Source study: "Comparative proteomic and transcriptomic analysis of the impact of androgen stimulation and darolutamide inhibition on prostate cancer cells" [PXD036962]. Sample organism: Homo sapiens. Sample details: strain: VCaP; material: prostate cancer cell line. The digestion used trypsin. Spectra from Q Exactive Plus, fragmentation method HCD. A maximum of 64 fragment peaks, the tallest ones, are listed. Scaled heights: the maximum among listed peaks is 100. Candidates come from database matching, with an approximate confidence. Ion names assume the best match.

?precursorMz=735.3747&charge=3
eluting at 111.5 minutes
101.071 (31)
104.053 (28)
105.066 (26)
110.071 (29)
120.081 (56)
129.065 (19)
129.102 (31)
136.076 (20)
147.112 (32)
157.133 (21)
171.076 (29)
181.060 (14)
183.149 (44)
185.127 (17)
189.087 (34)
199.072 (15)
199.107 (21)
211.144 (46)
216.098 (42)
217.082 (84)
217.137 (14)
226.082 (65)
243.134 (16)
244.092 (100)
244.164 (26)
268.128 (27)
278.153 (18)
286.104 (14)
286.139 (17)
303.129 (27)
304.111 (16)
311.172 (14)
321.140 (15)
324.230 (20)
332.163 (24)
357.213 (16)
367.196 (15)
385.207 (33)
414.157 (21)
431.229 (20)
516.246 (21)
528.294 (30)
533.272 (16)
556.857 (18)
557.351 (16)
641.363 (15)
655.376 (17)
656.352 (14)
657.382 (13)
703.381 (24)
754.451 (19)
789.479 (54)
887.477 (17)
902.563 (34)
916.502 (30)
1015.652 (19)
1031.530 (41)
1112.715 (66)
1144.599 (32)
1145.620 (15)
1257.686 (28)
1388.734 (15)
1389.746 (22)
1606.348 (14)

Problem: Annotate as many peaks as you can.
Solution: y1 +K (147.112), y2 +M (278.153), y4 +HI (528.294), y5 +Q (656.352), y7 +FI (916.502), y8 +D (1031.530), y9 +L (1144.599), y10 +L (1257.686), y11 +M (1388.734), b2 +TD (217.082), b3 +S (304.111), y1-H2O (129.102), b2-H2O (199.072), b3-H2O (286.104), b4-H2O (414.157), a2 (189.087), internal PTS-H2O (268.128), internal PTS (286.139), internal PTSV (385.207), internal SVML (431.229), internal PTSVM (516.246), imm(Q) (101.071), imm(M) (104.053), imm(H) (110.071), imm(F) (120.081), y11+i (1389.746)

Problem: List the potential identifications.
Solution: TDSQPTSVMLLDFIQHIMK
ID confidence: 0.99

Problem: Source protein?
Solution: Serine/threonine-protein kinase ATR (ATR, Q13535), residues 59 to 77.

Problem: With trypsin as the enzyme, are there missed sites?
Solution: None present.

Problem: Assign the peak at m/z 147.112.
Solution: The signal at m/z 147.112 is annotated y1: the last residue (K), charge 1+.

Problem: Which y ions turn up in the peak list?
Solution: y1, y2, y4, y5, y7, y8, y9, y10 and y11.